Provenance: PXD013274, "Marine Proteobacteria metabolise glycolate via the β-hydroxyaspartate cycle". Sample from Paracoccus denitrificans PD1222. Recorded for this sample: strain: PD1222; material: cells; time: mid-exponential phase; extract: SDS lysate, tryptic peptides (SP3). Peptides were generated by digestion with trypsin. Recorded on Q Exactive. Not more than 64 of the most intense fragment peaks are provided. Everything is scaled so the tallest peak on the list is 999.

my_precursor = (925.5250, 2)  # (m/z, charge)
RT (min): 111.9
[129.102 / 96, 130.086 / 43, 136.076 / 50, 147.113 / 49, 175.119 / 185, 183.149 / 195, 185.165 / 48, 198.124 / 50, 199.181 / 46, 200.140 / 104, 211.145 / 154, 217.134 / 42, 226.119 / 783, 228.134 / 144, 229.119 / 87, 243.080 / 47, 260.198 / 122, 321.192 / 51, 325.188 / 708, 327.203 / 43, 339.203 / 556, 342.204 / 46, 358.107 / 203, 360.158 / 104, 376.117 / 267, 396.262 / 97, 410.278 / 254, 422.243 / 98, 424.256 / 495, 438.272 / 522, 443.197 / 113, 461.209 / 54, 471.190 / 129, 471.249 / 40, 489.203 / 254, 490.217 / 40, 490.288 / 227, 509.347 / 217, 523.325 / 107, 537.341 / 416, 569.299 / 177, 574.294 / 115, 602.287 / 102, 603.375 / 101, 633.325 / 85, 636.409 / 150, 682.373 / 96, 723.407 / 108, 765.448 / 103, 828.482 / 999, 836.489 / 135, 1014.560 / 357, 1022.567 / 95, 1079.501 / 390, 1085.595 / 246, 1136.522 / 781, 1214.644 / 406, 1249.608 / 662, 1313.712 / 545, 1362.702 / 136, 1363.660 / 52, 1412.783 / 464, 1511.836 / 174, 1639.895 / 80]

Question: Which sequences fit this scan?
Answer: LPQVVVEAWPQITEIK (99%)

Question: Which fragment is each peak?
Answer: 129.102 = y1-H2O, 130.086 = y1-NH3, 147.113 = y1, 183.149 = a2, 198.124 = int PQ-CO, 200.140 = int QV-CO, 211.145 = b2, 226.119 = int PQ, 228.134 = int QV, 229.119 = int VE, 260.198 = y2, 321.192 = b3-H2O, 325.188 = int PQV, 327.203 = int QVV, 339.203 = b3, 410.278 = a4, 424.256 = int PQVV, 438.272 = b4, 490.288 = y4, 509.347 = a5, 523.325 = int PQVVV, 537.341 = b5, 603.375 = y5, 636.409 = b6, 765.448 = b7, 828.482 = y7, 836.489 = b8, 1014.560 = y8, 1022.567 = b9, 1085.595 = y9, 1214.644 = y10, 1313.712 = y11, 1412.783 = y12, 1511.836 = y13, 1639.895 = y14
Probably mixed in: EMDLILGPFSDSELER, 2+, precursor 925.95. Ions: 175.119 = y1, 376.117 = b3, 489.203 = b4, 602.287 = b5, 633.325 = y5, 1079.501 = y9, 1136.522 = y10, 1249.608 = y11, 1362.702 = y12